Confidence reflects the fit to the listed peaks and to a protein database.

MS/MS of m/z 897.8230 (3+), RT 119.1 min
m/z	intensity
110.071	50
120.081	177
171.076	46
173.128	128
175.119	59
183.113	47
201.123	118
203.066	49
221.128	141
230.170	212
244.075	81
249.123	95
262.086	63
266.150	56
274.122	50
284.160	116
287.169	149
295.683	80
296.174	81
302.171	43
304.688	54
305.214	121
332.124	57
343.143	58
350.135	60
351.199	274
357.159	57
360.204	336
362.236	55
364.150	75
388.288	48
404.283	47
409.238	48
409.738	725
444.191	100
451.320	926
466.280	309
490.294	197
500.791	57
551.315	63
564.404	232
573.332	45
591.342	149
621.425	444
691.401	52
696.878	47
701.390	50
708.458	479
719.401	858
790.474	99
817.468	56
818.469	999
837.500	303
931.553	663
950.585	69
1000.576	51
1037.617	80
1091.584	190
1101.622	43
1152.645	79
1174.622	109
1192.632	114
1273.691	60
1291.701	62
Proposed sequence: [+304.2071]-GQTQVLC[+57.0215]TVTFDSLESGIK[+304.2071] [99%]
Calculated mass: 2690.4446 Da
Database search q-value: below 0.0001
Species: Homo sapiens
Residues the ladder does not order: T10-F11
Peak labels:
| m/z | ion |
|---|---|
| 120.081 | immonium F |
| 173.128 | internal-TV-CO |
| 183.113 | internal-TV-H2O |
| 201.123 | internal-TV |
| 203.066 | internal-DS |
| 221.128 | internal-TF-CO |
| 244.075 | internal-C[+57.0215]T-H2O |
| 249.123 | internal-TF |
| 262.086 | internal-C[+57.0215]T |
| 274.122 | internal-LC[+57.0215] |
| 284.160 | internal-TVT-H2O |
| 302.171 | internal-TVT |
| 305.214 | cleaved tag |
| 332.124 | internal-FDS-H2O |
| 350.135 | internal-FDS |
| 362.236 | b1 |
| 364.150 | internal-TFD |
| 451.320 | y1 |
| 490.294 | b2 |
| 564.404 | y2 |
| 573.332 | b3-H2O |
| 591.342 | b3 |
| 621.425 | y3 |
| 701.390 | b4-H2O |
| 708.458 | y4 |
| 719.401 | b4 |
| 790.474 | a5 |
| 818.469 | b5 |
| 837.500 | y5 |
| 931.553 | b6 |
| 950.585 | y6 |
| 1037.617 | y7 |
| 1091.584 | b7 |
| 1152.645 | y8 |
| 1174.622 | b8-H2O |
| 1192.632 | b8 |
| 1273.691 | b9-H2O |
| 1291.701 | b9 |

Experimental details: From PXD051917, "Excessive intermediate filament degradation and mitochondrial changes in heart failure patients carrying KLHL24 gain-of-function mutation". The sample was taken from Homo sapiens. enzyme=trypsin. Instrument = Orbitrap Exploris 480; fragmentation = HCD.